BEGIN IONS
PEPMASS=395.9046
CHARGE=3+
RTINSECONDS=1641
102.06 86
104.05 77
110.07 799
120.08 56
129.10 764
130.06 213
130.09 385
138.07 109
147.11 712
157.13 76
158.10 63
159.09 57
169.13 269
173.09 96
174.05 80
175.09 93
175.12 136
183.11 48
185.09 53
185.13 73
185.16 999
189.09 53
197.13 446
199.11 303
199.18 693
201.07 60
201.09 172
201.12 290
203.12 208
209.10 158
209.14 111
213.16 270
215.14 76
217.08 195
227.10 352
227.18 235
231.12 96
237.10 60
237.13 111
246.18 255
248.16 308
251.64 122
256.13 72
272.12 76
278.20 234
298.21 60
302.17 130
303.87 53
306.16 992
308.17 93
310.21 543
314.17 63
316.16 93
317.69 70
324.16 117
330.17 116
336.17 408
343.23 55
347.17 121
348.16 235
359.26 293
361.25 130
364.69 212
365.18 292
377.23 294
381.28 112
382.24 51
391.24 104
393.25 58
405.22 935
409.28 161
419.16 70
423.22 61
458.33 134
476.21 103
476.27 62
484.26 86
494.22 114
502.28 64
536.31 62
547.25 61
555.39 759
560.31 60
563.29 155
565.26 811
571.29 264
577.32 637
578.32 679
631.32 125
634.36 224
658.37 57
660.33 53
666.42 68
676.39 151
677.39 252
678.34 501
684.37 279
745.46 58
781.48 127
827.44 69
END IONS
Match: PAHVPEPVLVK - confident
Mods: none
Formula: C56H92N14O14
Monoisotopic mass: 1184.6917 Da
Precursor mass error: +0.2 ppm
Explained intensity: 40%
Backbone bonds with an ion: 8 of 10
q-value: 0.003
Precursor neutral mass: 1184.692 Da
Specificity: one end was not made by the enzyme
Ions assigned: y1 147.11, y2 246.18, y3 359.26, y4 458.33, y5 555.39, y5^2+ 278.20, y7 781.48, y7^2+ 391.24, b3 306.16, b4 405.22, b5 502.28, b5^2+ 251.64, b6 631.32, b6^2+ 316.16, b7^2+ 364.69, b8 827.44, y1-H2O 129.10, y1-NH3 130.09, y6-H2O 666.42, y7-H2O^2+ 382.24, b5-H2O 484.26, a4 377.23, int(AHV) 308.17, int(PVL) 310.21, int(PEP) 324.16, int(PVLV) 409.28, int(VPEP) 423.22, int(PEPVL) 536.31, E immonium 102.06, H immonium 110.07

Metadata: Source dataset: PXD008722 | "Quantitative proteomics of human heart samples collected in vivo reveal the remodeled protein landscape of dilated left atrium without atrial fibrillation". Sample species: Homo sapiens. Sample details: material: right atrium biopsy; clinical group: mitral valve regurgitation; fraction: 10. The proteins were cleaved with trypsin. Acquisition: HCD on Q Exactive.